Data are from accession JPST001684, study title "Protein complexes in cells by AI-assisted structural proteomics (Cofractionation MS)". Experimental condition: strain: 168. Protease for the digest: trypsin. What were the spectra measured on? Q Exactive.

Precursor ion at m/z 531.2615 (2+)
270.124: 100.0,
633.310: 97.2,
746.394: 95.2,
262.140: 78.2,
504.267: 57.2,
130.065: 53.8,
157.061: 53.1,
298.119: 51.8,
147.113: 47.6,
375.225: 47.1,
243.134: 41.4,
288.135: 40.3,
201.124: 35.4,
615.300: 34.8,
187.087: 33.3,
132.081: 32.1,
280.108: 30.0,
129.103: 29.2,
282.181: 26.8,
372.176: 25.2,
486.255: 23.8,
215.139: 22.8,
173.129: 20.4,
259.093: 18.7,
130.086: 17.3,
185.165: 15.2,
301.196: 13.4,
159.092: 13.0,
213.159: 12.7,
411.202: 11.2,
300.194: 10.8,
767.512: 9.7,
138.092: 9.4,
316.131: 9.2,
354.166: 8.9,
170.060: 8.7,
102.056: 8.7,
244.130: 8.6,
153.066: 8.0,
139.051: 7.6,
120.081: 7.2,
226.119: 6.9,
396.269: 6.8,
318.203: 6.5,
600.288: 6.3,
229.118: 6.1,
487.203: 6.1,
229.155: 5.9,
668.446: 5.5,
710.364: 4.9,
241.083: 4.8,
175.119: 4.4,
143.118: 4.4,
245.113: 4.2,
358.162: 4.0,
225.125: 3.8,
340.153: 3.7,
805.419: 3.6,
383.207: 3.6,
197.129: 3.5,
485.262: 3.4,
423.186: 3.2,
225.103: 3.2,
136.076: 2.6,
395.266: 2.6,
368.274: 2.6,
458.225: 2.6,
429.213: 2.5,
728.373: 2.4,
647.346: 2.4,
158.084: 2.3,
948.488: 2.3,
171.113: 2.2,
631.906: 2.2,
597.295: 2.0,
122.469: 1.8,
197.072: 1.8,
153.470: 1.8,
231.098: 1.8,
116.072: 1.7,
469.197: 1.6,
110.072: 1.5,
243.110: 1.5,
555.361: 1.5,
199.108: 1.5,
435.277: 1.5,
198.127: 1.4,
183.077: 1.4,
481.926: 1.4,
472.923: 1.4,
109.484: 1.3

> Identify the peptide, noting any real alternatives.
- EWLEELDK [0.99]

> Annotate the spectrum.
102.056: a1; 129.103: y1-H2O; 130.086: y1-NH3; 147.113: y1; 159.092: immonium W; 201.124: internal LD-CO; 215.139: internal LE-CO; 225.125: internal LE-H2O; 229.118: internal LD; 231.098: internal EE-CO; 241.083: internal EE-H2O; 243.134: internal LE; 244.130: y2-H2O; 245.113: y2-NH3; 259.093: internal EE; 262.140: y2; 288.135: a2; 298.119: b2-H2O; 316.131: b2; 340.153: internal ELD-H2O; 354.166: internal LEE-H2O; 358.162: internal ELD; 372.176: internal LEE; 375.225: y3; 411.202: b3-H2O; 429.213: b3; 458.225: y7-NH3(2+); 485.262: internal LEEL; 486.255: y4-H2O; 487.203: internal EELD; 504.267: y4; 615.300: y5-H2O; 633.310: y5; 746.394: y6

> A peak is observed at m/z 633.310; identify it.
For m/z 633.310, the assignment is y5: the last 5 residues (EELDK), charge 1+.

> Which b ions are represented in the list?
b2 and b3.